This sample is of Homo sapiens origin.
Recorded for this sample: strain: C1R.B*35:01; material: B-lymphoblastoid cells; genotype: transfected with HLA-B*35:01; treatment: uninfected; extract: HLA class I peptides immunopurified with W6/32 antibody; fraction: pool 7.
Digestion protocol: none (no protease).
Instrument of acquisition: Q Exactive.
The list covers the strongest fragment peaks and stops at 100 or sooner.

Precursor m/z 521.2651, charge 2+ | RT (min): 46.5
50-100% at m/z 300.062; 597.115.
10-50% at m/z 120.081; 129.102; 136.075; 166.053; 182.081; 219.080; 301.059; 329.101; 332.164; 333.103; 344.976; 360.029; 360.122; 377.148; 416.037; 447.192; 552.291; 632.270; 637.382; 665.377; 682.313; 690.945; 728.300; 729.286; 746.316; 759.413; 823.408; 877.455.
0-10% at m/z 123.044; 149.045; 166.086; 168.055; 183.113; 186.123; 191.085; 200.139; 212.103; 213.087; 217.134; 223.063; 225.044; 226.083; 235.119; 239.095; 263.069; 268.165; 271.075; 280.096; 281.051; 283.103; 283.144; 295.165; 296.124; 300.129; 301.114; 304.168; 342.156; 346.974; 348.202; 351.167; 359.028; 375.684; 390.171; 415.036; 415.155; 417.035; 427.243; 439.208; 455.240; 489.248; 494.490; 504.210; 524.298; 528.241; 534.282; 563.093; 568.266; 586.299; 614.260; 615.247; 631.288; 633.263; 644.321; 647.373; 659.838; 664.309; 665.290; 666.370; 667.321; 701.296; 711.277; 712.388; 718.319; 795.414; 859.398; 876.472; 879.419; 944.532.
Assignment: LPHGFLPNM[Oxidation] (prob. 90%)
Formula: C48H72N12O12S | Theoretical neutral mass: 1040.5113 Da | Intensity explained: 15% | Backbone bonds with an ion: 5 of 8 | Source protein: Lethal(3)malignant brain tumor-like protein 4 (L3MBTL4, Q8NA19) | Residues: 292-300 | Species: Homo sapiens | Neutral mass: 1040.516 Da
Fragment assignments: b6 (665.377); b5 (552.291); y3-NH3 (360.122); y3 (377.148); immonium F (120.081); y1 (166.053); a6 (637.382); y2 (280.096); a5 (524.298); y2-NH3 (263.069); b8 (876.472); b3 (348.202); b5-H2O (534.282); b6-H2O (647.373)
Probably co-isolated: M[Oxidation]ALDGQNIY, 2+, precursor 520.74. Ions: y1 (182.081); b2 (219.080); y2 (295.165); b3 (332.164); b4 (447.192); b5 (504.210); b6 (632.270); b7 (746.316); b8 (859.398)